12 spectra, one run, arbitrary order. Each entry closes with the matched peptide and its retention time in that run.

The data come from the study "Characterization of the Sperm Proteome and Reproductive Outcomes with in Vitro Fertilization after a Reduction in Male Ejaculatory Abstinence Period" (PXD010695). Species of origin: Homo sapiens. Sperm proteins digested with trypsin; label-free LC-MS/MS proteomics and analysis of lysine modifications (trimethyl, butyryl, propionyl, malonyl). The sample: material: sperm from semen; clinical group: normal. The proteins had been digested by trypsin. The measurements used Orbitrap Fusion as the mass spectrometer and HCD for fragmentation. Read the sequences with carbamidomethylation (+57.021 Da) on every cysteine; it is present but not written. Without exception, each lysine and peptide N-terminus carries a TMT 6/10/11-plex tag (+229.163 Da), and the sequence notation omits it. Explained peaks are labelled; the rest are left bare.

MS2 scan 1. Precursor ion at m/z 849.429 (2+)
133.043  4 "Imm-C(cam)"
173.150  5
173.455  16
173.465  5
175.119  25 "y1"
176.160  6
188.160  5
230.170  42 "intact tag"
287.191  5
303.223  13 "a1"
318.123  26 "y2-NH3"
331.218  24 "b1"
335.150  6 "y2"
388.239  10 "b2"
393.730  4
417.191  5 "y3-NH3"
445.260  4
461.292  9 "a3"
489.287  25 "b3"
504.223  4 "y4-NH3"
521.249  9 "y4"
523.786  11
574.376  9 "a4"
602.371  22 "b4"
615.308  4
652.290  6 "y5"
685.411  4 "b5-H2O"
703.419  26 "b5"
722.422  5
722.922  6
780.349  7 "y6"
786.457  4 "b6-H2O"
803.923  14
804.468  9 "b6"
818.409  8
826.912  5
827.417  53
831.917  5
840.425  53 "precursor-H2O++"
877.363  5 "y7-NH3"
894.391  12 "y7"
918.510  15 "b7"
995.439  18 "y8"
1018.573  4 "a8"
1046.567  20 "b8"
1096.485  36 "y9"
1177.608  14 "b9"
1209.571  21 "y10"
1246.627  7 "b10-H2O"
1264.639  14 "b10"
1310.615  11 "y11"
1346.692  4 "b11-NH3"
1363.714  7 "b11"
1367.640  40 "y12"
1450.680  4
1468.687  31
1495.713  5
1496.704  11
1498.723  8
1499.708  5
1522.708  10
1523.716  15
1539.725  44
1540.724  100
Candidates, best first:
  TGTLTTNQMSVCR (confidence 0.99)
Retention time: 17.9 min

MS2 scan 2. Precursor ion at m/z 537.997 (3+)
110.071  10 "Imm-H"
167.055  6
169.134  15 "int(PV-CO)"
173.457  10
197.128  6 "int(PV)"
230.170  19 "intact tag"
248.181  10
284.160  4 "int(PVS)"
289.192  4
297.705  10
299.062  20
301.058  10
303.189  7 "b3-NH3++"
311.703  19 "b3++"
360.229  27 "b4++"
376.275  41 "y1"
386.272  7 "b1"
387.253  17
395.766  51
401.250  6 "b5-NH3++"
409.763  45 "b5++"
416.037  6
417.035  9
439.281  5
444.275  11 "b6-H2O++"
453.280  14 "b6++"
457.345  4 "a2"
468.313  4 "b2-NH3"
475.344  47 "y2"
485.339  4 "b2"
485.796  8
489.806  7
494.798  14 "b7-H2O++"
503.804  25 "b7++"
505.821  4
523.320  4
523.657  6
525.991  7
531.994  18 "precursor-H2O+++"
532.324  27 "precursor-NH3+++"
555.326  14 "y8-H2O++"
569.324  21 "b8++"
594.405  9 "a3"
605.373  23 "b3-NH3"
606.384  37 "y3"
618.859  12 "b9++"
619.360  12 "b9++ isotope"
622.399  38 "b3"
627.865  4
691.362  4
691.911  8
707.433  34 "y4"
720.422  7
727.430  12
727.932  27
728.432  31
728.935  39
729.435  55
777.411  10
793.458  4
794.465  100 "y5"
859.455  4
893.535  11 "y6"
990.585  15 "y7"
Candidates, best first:
  RVHPVSTMVK (confidence 0.99)
Retention time: 13.7 min

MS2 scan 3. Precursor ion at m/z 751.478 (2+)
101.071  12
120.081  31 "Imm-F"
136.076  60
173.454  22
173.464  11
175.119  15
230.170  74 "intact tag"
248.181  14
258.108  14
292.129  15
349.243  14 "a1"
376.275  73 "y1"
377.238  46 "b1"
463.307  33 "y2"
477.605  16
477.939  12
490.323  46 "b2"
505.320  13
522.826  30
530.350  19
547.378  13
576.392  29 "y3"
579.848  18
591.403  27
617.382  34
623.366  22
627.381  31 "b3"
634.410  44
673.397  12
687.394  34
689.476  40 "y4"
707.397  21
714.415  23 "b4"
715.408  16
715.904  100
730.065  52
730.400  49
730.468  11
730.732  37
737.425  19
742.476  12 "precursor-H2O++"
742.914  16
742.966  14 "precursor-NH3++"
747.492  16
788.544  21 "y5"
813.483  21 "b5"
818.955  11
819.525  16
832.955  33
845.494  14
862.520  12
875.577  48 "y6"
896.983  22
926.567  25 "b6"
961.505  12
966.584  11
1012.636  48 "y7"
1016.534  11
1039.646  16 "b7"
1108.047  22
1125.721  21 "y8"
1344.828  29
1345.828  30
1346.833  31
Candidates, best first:
  FIHSVIISK (confidence 0.99)
Retention time: 24.8 min

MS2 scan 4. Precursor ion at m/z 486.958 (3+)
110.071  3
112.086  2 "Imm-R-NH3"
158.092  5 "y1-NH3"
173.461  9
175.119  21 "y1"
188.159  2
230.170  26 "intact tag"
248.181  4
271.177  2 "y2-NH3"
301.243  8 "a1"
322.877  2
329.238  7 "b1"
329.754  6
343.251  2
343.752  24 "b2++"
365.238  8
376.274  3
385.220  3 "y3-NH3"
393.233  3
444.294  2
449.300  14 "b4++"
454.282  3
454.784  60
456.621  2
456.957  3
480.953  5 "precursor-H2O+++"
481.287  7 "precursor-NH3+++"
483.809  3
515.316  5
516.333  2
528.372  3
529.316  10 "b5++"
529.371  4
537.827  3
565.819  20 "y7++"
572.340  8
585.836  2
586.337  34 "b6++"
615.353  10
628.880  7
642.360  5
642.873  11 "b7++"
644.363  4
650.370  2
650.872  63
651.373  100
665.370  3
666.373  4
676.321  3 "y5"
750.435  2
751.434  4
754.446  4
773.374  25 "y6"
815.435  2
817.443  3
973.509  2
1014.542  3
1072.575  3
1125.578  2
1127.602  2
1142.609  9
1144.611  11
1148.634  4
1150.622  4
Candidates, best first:
  VKPNCNLR (confidence 0.99)
Retention time: 13.6 min

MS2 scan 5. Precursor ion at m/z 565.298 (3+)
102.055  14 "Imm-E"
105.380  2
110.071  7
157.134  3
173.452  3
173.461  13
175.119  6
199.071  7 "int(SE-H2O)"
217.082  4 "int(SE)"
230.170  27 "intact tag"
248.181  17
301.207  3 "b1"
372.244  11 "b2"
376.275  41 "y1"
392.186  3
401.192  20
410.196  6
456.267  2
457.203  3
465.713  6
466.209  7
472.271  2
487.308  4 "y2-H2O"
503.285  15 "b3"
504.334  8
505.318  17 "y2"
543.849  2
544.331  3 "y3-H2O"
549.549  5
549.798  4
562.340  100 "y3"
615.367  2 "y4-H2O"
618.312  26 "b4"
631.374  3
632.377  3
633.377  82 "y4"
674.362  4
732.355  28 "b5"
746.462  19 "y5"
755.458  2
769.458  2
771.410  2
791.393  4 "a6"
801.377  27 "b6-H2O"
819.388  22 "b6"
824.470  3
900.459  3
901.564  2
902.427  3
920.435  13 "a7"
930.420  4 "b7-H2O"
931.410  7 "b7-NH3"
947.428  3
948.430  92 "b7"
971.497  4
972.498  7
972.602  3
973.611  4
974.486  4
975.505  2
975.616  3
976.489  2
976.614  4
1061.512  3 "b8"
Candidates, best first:
  AAMDNSEIAGEK (confidence 0.99)
Retention time: 18.7 min

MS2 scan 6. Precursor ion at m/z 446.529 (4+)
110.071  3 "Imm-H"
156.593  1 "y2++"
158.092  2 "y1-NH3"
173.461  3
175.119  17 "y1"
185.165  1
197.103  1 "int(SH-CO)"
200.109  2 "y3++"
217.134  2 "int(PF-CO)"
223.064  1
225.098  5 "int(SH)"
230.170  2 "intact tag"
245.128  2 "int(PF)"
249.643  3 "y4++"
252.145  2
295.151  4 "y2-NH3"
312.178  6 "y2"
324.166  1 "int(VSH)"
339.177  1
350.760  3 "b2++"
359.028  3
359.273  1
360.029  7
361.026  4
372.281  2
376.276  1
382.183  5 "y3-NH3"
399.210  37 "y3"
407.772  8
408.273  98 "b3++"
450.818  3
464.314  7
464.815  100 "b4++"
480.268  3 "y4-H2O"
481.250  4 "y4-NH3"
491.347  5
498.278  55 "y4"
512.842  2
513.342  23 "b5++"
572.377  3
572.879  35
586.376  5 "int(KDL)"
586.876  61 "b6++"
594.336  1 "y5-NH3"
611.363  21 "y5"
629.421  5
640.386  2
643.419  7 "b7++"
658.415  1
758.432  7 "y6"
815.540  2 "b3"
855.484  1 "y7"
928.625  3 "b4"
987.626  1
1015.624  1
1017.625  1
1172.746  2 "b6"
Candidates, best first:
  LKDLPFIVSHR (confidence 0.99)
Retention time: 26.3 min

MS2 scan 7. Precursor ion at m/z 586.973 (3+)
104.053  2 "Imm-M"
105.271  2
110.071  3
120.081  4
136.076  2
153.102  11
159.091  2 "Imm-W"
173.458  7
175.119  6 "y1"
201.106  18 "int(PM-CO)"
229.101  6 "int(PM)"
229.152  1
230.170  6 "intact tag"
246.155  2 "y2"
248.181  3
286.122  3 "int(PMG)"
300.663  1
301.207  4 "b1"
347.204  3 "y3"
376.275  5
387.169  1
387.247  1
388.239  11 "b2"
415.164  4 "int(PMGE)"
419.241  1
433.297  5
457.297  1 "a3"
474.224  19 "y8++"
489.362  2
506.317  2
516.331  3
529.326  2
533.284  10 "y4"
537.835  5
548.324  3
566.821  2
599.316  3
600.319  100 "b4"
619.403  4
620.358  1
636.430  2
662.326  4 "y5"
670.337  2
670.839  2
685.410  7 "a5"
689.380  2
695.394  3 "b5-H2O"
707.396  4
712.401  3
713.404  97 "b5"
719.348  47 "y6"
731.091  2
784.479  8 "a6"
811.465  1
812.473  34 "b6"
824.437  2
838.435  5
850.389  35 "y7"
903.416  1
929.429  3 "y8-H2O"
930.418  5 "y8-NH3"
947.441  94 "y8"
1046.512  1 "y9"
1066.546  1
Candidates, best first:
  ASPDLVPMGEWTAR (confidence 0.99)
Retention time: 28.6 min

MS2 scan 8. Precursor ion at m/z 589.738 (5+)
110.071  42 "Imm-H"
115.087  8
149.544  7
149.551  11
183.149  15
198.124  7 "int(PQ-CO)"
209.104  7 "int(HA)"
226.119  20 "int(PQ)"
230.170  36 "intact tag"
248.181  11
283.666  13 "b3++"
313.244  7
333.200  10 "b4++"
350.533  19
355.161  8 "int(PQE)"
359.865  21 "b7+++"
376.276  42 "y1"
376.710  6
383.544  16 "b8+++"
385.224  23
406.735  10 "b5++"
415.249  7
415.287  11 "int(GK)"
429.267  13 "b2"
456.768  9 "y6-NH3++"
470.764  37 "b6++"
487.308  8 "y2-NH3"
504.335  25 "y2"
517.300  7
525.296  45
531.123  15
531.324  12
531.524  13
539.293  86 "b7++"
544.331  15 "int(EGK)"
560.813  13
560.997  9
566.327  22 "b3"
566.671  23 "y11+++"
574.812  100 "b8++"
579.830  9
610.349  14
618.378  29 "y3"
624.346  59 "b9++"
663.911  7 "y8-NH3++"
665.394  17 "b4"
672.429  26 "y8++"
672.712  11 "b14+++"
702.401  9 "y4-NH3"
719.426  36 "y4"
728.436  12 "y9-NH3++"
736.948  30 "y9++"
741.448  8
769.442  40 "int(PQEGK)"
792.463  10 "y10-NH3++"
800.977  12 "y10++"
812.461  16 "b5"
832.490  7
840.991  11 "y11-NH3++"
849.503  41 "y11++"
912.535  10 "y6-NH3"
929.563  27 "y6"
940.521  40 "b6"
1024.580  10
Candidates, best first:
  AQHVFQHAVPQEGKPITNQK (confidence 0.99)
Retention time: 16.6 min

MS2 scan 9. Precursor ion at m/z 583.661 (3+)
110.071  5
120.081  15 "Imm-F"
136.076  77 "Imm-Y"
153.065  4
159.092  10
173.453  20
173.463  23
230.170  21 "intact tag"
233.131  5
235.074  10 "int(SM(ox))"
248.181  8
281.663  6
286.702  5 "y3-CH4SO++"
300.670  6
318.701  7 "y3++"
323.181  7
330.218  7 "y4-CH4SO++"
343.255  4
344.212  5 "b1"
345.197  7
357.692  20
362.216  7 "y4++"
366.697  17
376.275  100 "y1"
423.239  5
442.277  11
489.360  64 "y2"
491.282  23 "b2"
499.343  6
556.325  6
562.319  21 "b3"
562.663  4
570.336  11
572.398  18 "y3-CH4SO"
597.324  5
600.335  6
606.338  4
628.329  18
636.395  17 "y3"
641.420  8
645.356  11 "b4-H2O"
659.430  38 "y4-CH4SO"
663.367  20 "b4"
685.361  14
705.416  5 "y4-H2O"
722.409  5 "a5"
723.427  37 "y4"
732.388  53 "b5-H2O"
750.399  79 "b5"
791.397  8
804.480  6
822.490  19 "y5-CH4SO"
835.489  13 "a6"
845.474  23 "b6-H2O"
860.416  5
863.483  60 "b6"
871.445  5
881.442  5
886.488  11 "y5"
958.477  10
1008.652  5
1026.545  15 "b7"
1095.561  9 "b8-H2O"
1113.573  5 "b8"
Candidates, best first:
  NFATSLYSM(ox)IK (confidence 0.99)
Probable co-eluting peptide: DPWYSWDQPGLR, charge 3, m/z 583.62; its peaks: 442.277 y4; 570.336 y5; 628.329 b3; 685.361 y6; 791.397 b4; 871.445 y7; 958.477 y8
Retention time: 30.6 min

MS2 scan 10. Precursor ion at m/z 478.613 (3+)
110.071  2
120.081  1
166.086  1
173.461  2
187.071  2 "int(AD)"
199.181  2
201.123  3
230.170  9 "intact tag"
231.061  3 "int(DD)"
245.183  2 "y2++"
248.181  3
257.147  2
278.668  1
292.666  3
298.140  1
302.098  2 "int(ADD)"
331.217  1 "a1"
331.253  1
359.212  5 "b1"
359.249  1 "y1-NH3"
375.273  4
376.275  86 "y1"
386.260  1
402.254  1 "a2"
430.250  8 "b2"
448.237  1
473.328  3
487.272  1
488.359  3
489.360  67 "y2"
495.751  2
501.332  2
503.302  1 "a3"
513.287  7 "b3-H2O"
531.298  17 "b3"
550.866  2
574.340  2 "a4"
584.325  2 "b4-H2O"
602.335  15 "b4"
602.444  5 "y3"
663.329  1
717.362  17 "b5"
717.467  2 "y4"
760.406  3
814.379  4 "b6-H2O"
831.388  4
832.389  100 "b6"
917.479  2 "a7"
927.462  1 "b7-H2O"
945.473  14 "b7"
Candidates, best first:
  EATADDLIK (confidence 0.99)
Retention time: 21.9 min

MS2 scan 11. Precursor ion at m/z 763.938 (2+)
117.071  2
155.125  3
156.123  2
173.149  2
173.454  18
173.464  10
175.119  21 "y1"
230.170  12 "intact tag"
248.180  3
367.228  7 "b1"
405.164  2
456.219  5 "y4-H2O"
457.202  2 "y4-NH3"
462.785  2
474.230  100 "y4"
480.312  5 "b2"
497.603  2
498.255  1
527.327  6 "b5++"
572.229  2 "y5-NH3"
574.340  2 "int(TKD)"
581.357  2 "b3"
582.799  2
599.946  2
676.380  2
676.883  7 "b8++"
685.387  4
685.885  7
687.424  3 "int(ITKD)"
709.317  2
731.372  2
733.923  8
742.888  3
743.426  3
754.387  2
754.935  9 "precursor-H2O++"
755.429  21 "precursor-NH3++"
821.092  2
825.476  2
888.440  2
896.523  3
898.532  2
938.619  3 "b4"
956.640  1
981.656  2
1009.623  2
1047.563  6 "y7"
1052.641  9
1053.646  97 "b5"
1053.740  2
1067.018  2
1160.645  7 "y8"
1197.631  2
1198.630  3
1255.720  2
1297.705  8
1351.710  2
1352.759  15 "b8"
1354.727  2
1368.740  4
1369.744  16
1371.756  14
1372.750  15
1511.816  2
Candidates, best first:
  HITKDPSDR (confidence 0.99)
Retention time: 10.8 min

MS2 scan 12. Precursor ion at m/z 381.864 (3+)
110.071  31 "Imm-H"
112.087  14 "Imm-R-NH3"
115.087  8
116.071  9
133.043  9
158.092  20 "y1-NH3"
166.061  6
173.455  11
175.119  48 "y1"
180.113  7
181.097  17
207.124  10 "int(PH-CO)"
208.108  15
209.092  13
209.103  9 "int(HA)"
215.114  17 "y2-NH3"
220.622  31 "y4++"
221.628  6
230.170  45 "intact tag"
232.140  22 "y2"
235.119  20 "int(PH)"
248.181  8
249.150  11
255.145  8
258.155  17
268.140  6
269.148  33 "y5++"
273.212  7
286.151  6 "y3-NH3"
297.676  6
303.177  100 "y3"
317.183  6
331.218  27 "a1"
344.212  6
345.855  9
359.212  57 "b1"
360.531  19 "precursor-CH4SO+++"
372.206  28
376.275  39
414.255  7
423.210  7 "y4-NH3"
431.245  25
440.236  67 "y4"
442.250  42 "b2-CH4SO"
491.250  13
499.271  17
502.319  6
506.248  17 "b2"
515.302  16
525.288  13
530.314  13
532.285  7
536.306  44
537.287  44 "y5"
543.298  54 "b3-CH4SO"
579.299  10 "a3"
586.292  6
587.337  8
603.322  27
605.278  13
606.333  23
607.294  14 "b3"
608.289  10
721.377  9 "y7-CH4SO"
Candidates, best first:
  EM(ox)TPHAGR (confidence 0.99)
Retention time: 6.9 min